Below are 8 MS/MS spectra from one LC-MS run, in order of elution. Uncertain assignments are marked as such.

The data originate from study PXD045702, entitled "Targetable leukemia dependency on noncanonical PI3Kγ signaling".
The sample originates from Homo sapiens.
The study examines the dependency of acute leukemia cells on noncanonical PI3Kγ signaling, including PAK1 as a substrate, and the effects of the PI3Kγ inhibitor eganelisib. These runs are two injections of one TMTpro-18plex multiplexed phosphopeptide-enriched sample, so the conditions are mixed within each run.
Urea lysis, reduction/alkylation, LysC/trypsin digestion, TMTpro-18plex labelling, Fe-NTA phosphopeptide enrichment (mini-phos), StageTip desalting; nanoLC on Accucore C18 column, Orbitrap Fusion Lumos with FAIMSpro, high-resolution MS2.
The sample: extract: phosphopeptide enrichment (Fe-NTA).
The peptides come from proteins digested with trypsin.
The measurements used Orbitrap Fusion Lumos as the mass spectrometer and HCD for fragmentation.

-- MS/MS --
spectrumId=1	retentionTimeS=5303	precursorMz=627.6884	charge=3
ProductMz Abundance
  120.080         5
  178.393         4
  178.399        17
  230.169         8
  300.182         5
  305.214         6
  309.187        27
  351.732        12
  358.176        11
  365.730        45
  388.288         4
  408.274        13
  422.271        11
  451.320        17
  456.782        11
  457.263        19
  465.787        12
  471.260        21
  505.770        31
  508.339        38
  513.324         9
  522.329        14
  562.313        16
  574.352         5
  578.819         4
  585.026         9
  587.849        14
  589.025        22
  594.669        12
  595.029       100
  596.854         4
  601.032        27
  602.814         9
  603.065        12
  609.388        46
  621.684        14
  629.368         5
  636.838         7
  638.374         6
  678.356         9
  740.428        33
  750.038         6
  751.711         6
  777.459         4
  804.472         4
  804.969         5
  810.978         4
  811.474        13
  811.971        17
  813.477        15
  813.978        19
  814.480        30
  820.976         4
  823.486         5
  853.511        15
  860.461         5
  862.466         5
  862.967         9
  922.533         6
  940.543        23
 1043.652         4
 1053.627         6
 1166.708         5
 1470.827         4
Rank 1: [TMTpro]-RSS[Phospho]LLSLMTGK[TMTpro]
Probability: 0.80
Lower-ranked matches: [TMTpro]-RS[Phospho]SLLSLMTGK[TMTpro] (confidence 0.20)
The doubt is over which residue is modified.
Taxon: Homo sapiens
Annotation (top candidate): 305.21 [intact tag], 309.19 [b(3)-H3PO4++], 358.18 [b(3)++], 365.73 [b(4)-H3PO4++], 422.27 [b(5)-H3PO4++], 451.32 [y(1)], 465.79 [b(6)-H3PO4++], 471.26 [b(5)++], 505.77 [b(6)-H2O++], 508.34 [y(2)], 522.33 [b(7)-H3PO4++], 562.31 [b(7)-H2O++], 587.85 [b(8)-H3PO4++], 595.03 [precursor-H3PO4+++], 609.39 [y(3)], 621.68 [precursor-H2O+++], 636.84 [b(8)++], 638.37 [b(9)-H3PO4++], 678.36 [b(9)-H2O++], 740.43 [y(4)], 853.51 [y(5)], 922.53 [y(6)-H2O], 940.54 [y(6)], 1043.65 [b(7)-H3PO4], 1053.63 [y(7)], 1166.71 [y(8)]

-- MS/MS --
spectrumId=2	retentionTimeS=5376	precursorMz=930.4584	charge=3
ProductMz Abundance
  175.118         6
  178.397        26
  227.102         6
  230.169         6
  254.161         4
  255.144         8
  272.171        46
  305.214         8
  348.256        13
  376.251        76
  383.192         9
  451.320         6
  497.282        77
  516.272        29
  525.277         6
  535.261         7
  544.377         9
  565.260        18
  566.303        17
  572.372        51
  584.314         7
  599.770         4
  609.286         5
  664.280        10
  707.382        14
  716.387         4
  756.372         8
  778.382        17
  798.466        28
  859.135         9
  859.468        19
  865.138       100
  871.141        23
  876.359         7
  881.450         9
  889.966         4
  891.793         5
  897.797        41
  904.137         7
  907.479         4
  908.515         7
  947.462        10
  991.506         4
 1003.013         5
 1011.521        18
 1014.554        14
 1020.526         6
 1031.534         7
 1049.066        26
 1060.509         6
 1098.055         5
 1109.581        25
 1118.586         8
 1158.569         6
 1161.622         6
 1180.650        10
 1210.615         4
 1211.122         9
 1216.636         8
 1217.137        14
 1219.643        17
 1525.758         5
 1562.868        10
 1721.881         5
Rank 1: [TMTpro]-APVPEPGLDLSLS[Phospho]PRPDS[Phospho]PQPR
Probability: 0.98
Lower-ranked matches: -
Error: +0.4 ppm; Taxon: Homo sapiens
Annotation: 175.12 [y(1)], 227.10 [int. PE], 254.16 [y(2)-H2O], 255.14 [y(2)-NH3], 272.17 [y(2)], 305.21 [intact tag], 348.26 [a(1)], 376.25 [b(1)], 383.19 [int. PGLD], 497.28 [y(4)], 516.27 [y(9)-H3PO4++], 544.38 [a(3)], 565.26 [y(9)++], 566.30 [y(5)-H3PO4], 572.37 [b(3)], 599.77 [y(10)-H3PO4++], 609.29 [int. PEPGLD], 664.28 [y(5)], 756.37 [y(13)-H3PO4++], 778.38 [y(7)-H3PO4], 798.47 [b(5)], 876.36 [y(7)], 897.80 [precursor-H3PO4+++], 908.52 [b(15)-H3PO4++], 947.46 [y(17)-H3PO4++], 1014.55 [b(17)-H3PO4++], 1031.53 [y(9)-H3PO4], 1060.51 [y(19)-H3PO4++], 1098.06 [b(18)-H3PO4++], 1158.57 [y(21)-H3PO4++], 1180.65 [b(9)], 1210.62 [b(20)-H3PO4++], 1211.12 [b(20)-H3PO4++ iso1], 1562.87 [b(13)-H3PO4]

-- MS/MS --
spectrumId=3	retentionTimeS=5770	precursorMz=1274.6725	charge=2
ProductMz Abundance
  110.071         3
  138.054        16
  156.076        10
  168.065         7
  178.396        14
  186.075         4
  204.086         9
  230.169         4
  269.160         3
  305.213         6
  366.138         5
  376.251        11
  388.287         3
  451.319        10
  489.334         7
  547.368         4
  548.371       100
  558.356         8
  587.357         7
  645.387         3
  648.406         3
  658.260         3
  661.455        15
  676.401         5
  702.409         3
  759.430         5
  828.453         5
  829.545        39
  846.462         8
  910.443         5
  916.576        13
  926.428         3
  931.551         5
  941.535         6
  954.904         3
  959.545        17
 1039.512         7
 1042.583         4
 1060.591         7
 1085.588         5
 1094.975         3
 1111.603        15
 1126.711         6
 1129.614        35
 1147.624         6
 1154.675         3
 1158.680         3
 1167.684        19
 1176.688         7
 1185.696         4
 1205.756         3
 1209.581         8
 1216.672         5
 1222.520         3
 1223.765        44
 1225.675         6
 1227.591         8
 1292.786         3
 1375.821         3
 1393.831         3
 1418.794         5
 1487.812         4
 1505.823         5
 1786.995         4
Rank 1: [TMTpro]-ALS[Phospho]SGGSITS[Phospho]PPLSPALPK[TMTpro]
Probability: 0.85
Lower-ranked matches: [TMTpro]-ALSS[Phospho]GGSITS[Phospho]PPLSPALPK[TMTpro] (confidence 0.10)
The doubt is over which residue is modified.
Error: +2.2 ppm; Taxon: Homo sapiens
Annotation (top candidate): 305.21 [intact tag], 376.25 [b(1)], 451.32 [y(1)], 489.33 [b(2)], 548.37 [y(2)], 558.36 [b(3)-H3PO4], 645.39 [b(4)-H3PO4], 661.46 [y(3)], 702.41 [b(5)-H3PO4], 759.43 [b(6)-H3PO4], 829.55 [y(5)], 846.46 [y(13)++], 916.58 [y(6)], 926.43 [b(7)-H2O], 959.55 [b(8)-H3PO4], 1039.51 [b(8)-H2O], 1060.59 [b(9)-H3PO4], 1126.71 [y(8)], 1205.76 [y(9)-H2O], 1223.77 [y(9)], 1225.68 [precursor-H3PO4++], 1227.59 [b(10)-H3PO4], 1292.79 [y(10)-H3PO4], 1393.83 [y(11)-H3PO4]

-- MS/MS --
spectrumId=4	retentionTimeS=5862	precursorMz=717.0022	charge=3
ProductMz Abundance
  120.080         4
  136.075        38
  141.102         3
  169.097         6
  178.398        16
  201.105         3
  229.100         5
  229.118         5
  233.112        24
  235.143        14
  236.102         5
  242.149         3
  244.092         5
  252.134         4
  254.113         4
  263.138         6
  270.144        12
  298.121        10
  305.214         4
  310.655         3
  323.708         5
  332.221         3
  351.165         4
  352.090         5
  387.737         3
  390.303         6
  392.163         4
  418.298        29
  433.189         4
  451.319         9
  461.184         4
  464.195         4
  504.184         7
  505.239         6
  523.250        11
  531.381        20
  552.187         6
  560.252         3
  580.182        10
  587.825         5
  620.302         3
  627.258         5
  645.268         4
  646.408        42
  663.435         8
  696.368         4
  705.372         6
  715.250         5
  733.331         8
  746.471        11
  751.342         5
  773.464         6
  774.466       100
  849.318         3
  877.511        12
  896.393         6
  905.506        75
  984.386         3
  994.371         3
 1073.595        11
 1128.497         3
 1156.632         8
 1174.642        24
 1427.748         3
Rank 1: [TMTpro]-ILDQMPATPSS[Phospho]PMYVD
Probability: 0.75
Lower-ranked matches: [TMTpro]-ILDQMPATPS[Phospho]SPMYVD (confidence 0.20)
The doubt is over which residue is modified.
Taxon: Homo sapiens
Annotation (top candidate): 136.08 [immonium Y], 141.10 [int. PA-CO], 169.10 [int. PA], 201.11 [int. MP-CO], 229.10 [int. MP], 229.12 [int. LD], 233.11 [y(2)], 235.14 [int. YV-CO], 244.09 [int. DQ], 252.13 [int. PAT-H2O], 263.14 [int. YV], 270.14 [int. PAT], 305.21 [intact tag], 352.09 [int. PSS[Phospho]], 390.30 [a(1)], 392.16 [int. PMY], 418.30 [b(1)], 531.38 [b(2)], 580.18 [int. PSS[Phospho]PM], 646.41 [b(3)], 746.47 [a(4)], 774.47 [b(4)], 877.51 [a(5)], 905.51 [b(5)], 1073.60 [b(7)], 1156.63 [b(8)-H2O], 1174.64 [b(8)], 1427.75 [b(11)-H3PO4]

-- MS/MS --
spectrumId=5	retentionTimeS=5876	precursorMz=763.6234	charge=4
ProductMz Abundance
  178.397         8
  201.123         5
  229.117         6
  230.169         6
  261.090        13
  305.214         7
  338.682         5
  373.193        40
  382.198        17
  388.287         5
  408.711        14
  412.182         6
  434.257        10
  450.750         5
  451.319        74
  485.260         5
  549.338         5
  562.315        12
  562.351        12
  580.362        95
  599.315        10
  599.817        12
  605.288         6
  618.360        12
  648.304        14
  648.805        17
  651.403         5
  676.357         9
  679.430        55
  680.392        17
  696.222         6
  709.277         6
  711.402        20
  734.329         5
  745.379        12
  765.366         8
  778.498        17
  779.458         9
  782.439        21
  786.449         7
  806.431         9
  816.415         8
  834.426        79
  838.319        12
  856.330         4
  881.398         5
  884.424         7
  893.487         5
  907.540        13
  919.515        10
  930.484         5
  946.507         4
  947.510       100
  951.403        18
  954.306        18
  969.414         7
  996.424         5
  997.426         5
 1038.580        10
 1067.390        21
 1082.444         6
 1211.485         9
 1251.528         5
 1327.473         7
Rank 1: [TMTpro]-EQNSALPTS[Phospho]SQDEELMEVVEK[TMTpro]
Probability: 0.40
Lower-ranked matches: [TMTpro]-EQNSALPTSS[Phospho]QDEELMEVVEK[TMTpro] (confidence 0.40); [TMTpro]-EQNSALPT[Phospho]SSQDEELMEVVEK[TMTpro] (confidence 0.15)
The doubt is over which residue is modified.
Taxon: Homo sapiens
Annotation (top candidate): 201.12 [int. EV-CO], 229.12 [int. EV], 261.09 [int. ME], 305.21 [intact tag], 434.26 [b(1)], 451.32 [y(1)], 562.32 [b(2)], 562.35 [y(2)-H2O], 580.36 [y(2)], 676.36 [b(3)], 679.43 [y(3)], 696.22 [int. PTS[Phospho]SQD], 745.38 [b(4)-H2O], 778.50 [y(4)], 806.43 [a(5)], 816.42 [b(5)-H2O], 834.43 [b(5)], 907.54 [y(5)], 919.52 [a(6)], 930.48 [b(6)-NH3], 947.51 [b(6)], 1038.58 [y(6)]

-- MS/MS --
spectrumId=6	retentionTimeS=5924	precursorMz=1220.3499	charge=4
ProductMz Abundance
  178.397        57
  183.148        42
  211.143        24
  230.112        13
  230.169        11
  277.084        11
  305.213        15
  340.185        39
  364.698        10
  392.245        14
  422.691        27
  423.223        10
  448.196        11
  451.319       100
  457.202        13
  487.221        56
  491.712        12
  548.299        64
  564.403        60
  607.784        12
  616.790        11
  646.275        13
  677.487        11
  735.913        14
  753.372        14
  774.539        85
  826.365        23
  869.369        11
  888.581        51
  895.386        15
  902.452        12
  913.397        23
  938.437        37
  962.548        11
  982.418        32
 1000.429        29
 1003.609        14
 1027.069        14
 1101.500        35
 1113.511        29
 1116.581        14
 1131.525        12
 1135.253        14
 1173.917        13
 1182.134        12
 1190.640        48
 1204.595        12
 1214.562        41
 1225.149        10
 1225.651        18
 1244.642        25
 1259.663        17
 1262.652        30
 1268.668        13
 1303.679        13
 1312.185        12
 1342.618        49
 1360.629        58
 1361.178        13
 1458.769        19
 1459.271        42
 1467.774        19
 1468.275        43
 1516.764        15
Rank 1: [TMTpro]-SSS[Phospho]PTSSLTQPIEM[Oxidation]PTLSSS[Phospho]PTEERPTVGPGQQDNPLLK[TMTpro]
Probability: 0.55
Lower-ranked matches: [TMTpro]-SS[Phospho]SPTSSLTQPIEM[Oxidation]PTLSSS[Phospho]PTEERPTVGPGQQDNPLLK[TMTpro] (confidence 0.20); something else (confidence 0.25)
The doubt is over which residue is modified.
Annotation (top candidate): 183.15 [int. PI-CO], 211.14 [int. PI], 230.11 [int. TQ], 277.08 [int. EM[Oxidation]], 305.21 [intact tag], 340.19 [int. PIE], 392.25 [b(1)], 451.32 [y(1)], 487.22 [int. PIEM[Oxidation]], 548.30 [b(3)-H3PO4], 564.40 [y(2)], 646.28 [b(3)], 677.49 [y(3)], 735.91 [y(11)++], 774.54 [y(4)], 826.37 [b(5)-H2O], 888.58 [y(5)], 913.40 [b(6)-H2O], 962.55 [y(15)++], 1000.43 [b(7)-H2O], 1003.61 [y(6)], 1027.07 [y(16)++], 1113.51 [b(8)-H2O], 1131.53 [b(8)], 1182.13 [y(19)-NH3++], 1190.64 [y(19)++], 1214.56 [b(9)-H2O], 1225.15 [y(20)-H3PO4++], 1225.65 [y(20)-H3PO4++ iso1], 1262.65 [b(10)-H3PO4], 1268.67 [y(21)-H3PO4++], 1312.19 [y(22)-H3PO4++], 1342.62 [b(10)-H2O], 1360.63 [b(10)], 1361.18 [y(22)++], 1467.77 [y(25)-H3PO4++], 1468.28 [y(25)-H3PO4++ iso1], 1516.76 [y(25)++]

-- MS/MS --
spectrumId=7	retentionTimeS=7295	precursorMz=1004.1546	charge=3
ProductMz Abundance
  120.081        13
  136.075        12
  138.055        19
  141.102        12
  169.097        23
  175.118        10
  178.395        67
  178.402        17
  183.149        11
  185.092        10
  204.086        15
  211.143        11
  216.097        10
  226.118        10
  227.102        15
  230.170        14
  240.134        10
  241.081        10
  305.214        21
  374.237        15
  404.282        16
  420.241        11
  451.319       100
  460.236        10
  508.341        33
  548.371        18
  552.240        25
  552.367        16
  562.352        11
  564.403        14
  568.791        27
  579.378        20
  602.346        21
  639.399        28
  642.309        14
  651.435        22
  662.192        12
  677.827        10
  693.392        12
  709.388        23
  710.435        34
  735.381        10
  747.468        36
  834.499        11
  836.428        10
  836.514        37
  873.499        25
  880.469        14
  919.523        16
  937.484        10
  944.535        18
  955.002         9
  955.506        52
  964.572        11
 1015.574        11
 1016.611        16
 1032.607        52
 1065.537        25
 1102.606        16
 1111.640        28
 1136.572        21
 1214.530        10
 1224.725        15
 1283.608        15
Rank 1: [TMTpro]-VASM[Oxidation]PLISS[Phospho]TC[Carbamidomethyl]DM[Oxidation]VSAAYASTK[TMTpro]
Probability: 0.55
Lower-ranked matches: [TMTpro]-VASM[Oxidation]PLIS[Phospho]STC[Carbamidomethyl]DM[Oxidation]VSAAYASTK[TMTpro] (confidence 0.25); [TMTpro]-VASM[Oxidation]PLISST[Phospho]C[Carbamidomethyl]DM[Oxidation]VSAAYASTK[TMTpro] (confidence 0.20)
The doubt is over which residue is modified.
Taxon: Homo sapiens
Annotation (top candidate): 136.08 [immonium Y], 305.21 [intact tag], 404.28 [b(1)], 451.32 [y(1)], 552.37 [y(2)], 562.35 [b(3)], 639.40 [y(3)], 709.39 [b(4)], 710.44 [y(4)], 873.50 [y(5)], 919.52 [b(6)], 944.54 [y(6)], 1015.57 [y(7)], 1032.61 [b(7)], 1102.61 [y(8)]

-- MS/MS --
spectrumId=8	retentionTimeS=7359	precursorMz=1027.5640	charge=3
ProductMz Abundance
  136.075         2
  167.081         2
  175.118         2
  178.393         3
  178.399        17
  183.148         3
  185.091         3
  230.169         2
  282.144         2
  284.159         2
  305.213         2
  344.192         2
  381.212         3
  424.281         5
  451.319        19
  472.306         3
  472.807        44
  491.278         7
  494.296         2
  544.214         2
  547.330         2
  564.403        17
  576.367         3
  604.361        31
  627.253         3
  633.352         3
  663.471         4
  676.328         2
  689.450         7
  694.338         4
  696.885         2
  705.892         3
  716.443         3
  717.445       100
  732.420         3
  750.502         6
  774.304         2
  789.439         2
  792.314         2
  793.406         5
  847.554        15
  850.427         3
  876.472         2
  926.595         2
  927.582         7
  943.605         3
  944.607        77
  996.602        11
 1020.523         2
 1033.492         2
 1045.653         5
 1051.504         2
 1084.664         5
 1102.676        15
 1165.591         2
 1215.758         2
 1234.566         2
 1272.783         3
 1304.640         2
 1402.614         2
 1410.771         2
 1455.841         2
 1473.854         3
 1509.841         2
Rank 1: [TMTpro]-GELIPIS[Phospho]PSTEVGGSGIGTPPSVLK[TMTpro]
Probability: 0.95
Lower-ranked matches: -
Error: -0.1 ppm; Taxon: Homo sapiens
Annotation: 167.08 [int. PS-H2O], 185.09 [int. PS], 282.14 [int. PPS], 284.16 [int. PSV], 305.21 [intact tag], 381.21 [int. PPSV], 424.28 [y(5)++], 451.32 [y(1)], 472.81 [y(6)++], 491.28 [b(2)], 494.30 [int. PPSVL], 564.40 [y(2)], 576.37 [a(3)], 604.36 [b(3)], 663.47 [y(3)], 689.45 [a(4)], 717.45 [b(4)], 750.50 [y(4)], 847.55 [y(5)], 926.60 [y(6)-H2O], 927.58 [b(6)], 944.61 [y(6)], 996.60 [b(7)-H3PO4], 1045.65 [y(7)], 1084.66 [y(8)-H2O], 1102.68 [y(8)], 1215.76 [y(9)], 1272.78 [y(10)], 1410.77 [b(11)-H3PO4], 1455.84 [y(13)-H2O], 1473.85 [y(13)], 1509.84 [b(12)-H3PO4]